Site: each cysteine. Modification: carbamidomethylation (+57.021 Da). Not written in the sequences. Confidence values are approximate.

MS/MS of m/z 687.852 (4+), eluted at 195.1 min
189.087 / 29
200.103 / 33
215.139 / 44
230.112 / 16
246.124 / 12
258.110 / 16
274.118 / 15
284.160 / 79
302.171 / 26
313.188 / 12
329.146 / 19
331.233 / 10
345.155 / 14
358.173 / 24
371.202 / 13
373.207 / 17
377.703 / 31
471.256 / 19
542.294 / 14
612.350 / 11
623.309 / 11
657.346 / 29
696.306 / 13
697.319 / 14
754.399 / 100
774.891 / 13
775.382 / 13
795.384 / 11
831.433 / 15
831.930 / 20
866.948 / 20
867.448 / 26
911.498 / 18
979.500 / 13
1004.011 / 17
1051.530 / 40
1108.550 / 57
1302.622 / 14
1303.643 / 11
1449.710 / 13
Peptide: STLAQELSWALVFGHGPAEPPTHFR
Est. probability: 99%
Modified residues: none
Explained intensity: 78%
Fragment assignments: {"b_2": 189.087, "int AQ": 200.103, "int TL": 215.139, "int QE-CO": 230.112, "int SW-CO": 246.124, "int QE": 258.110, "int SW": 274.118, "b_3-H2O": 284.160, "b_3": 302.171, "int LAQ": 313.188, "int AQE": 329.146, "int SWA": 345.155, "b_4": 373.207, "y_6++": 377.703, "y_11++": 623.309, "y_5": 657.346, "y_6": 754.399, "y_14++": 774.891, "y_15++": 831.433, "y_15++ M+1": 831.930, "y_16++": 866.948, "y_16++ M+1": 867.448, "y_9": 1051.530, "y_10": 1108.550, "y_12": 1302.622, "y_13": 1449.710}

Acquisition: The biological source of the sample is Taeniopygia guttata. Sample details: run type: fraction series; extract: RIPA buffer protein extract, SDS-PAGE in-gel tryptic digest. Enzyme used for proteolysis: trypsin. Fragment spectra were generated by HCD and measured on Q Exactive.